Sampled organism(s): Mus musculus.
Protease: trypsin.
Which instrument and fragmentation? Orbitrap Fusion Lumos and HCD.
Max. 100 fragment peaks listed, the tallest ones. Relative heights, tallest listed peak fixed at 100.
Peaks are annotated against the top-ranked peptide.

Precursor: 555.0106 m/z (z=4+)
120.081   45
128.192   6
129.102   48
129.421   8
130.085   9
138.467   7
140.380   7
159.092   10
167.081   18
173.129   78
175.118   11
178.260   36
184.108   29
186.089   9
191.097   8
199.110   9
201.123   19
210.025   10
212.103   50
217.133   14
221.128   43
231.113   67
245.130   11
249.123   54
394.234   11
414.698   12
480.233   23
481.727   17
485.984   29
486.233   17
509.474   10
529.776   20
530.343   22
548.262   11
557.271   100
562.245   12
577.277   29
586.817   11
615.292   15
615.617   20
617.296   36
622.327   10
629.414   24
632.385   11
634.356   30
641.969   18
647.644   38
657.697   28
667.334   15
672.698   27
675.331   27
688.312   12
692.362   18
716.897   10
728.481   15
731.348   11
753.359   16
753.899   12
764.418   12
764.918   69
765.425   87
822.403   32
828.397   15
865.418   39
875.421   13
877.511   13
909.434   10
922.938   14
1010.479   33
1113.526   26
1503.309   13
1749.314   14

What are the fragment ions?
562.245	y5
675.331	y6 +L
822.403	y7 +F
480.233	y8^2 +H
1113.526	y10 +PG
557.271	y10^2
688.312	y12^2 +FD
865.418	y15^2 +PEK
577.277	y15^3
615.292	y16^3 +N
647.644	y17^3 +P
485.984	y17^4
828.397	b14^2
129.102	y1-H2O
130.085	y1-NH3
548.262	y10-H2O^2
486.233	b8-H2O^2
249.123	a2
617.296	internal PEKFD
120.081	imm F

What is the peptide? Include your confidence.
EFPNPEKFDPGHFLDENGK
Certainty: 0.99
Lower-ranked matches: none in contention